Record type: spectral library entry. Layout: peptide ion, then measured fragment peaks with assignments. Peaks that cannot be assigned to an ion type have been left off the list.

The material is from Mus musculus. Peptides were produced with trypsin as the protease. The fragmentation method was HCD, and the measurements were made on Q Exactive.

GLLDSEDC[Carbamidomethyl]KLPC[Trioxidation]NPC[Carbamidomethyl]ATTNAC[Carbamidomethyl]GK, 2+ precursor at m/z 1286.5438
    204.134 / 0.036 <y2>
    276.064 / 0.018 <int(DC[Carbamidomethyl])>
    289.132 / 0.047 <int(C[Carbamidomethyl]K)>
    329.127 / 0.019 <int(PC[Carbamidomethyl]A)>
    364.164 / 0.112 <y3>
    399.222 / 0.015 <b4>
    402.217 / 0.022 <int(C[Carbamidomethyl]KL)>
    404.160 / 0.020 <int(DC[Carbamidomethyl]K)>
    430.176 / 0.019 <int(PC[Carbamidomethyl]AT)>
    435.201 / 0.080 <y4>
    447.134 / 0.020 <int(DSED)>
    492.140 / 0.017 <int(SEDC[Carbamidomethyl])>
    517.244 / 0.019 <int(DC[Carbamidomethyl]KL)>
    532.220 / 0.016 <y5-NH3>
    533.200 / 0.023 <int(EDC[Carbamidomethyl]K)>
    549.245 / 0.110 <y5>
    615.298 / 0.018 <b6>
    645.264 / 0.022 <int(PC[Carbamidomethyl]ATTN)>
    650.292 / 0.177 <y6>
    712.311 / 0.021 <b7-H2O>
    730.324 / 0.032 <b7>
    751.339 / 0.154 <y7>
    822.376 / 0.077 <y8>
    872.341 / 0.021 <b8-H2O>
    890.357 / 0.040 <b8>
    982.408 / 0.058 <y9>
    1000.444 / 0.017 <b9-H2O>
    1018.450 / 0.098 <b9>
    1061.452 / 0.056 <y10-H2O>
    1062.438 / 0.083 <y10-NH3>
    1079.460 / 1.000 <y10>
    1103.539 / 0.063 <a10>
    1113.524 / 0.183 <b10-H2O>
    1131.534 / 0.533 <b10>
    1176.475 / 0.028 <y11-NH3>
    1193.503 / 0.195 <y11>
    1228.587 / 0.028 <b11>
    1344.494 / 0.022 <y12>
    1424.532 / 0.029 <y13-NH3>
    1441.549 / 0.174 <y13>
    1476.608 / 0.018 <b13-NH3>
    1493.623 / 0.022 <b13>
Certainty: very likely, 90%